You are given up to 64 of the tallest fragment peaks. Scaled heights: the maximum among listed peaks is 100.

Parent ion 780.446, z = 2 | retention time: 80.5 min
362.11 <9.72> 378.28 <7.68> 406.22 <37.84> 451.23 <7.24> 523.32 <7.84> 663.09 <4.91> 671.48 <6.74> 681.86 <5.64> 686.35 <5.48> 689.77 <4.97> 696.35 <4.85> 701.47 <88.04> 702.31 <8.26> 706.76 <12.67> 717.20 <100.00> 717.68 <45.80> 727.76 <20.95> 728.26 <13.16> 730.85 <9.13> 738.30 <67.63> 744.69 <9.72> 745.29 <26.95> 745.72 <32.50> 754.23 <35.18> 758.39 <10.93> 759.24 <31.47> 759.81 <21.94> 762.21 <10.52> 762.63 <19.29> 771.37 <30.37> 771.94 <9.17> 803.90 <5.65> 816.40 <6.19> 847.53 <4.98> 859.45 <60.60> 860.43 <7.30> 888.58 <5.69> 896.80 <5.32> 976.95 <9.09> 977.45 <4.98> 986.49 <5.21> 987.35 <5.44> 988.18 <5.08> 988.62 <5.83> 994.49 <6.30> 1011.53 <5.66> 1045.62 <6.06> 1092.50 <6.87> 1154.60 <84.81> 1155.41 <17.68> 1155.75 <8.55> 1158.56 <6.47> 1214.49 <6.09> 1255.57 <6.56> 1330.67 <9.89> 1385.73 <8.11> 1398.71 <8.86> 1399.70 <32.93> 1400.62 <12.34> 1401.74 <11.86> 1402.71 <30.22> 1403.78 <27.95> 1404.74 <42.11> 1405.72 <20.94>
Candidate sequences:
1) (+304.21)-TPQIDWIQVR (confident, 98%)
Modifications: a TMTpro tag on the N-terminus
Theoretical neutral mass: 1558.8792 Da
Bond coverage: 6 of 9
Observed mass: 1558.877 Da
Peaks accounted for: 378.28 a1; 406.22 b1; 701.47 y5; 702.31 y5 13C; 744.69 b4; 771.37 prec-H2O++; 816.40 y6; 859.45 b5; 860.43 b5 13C; 1045.62 b6; 1154.60 y9; 1155.41 y9 13C; 1158.56 b7; 1385.73 b9

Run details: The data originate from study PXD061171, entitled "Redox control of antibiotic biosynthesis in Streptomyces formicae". Species: Streptomyces formicae. Conditions of this sample: material: whole-cell biomass; medium: SFM agar; time: 5 days growth. Digest: trypsin. Acquired on Orbitrap Eclipse with CID. Fragment tolerance: 0.5 m/z.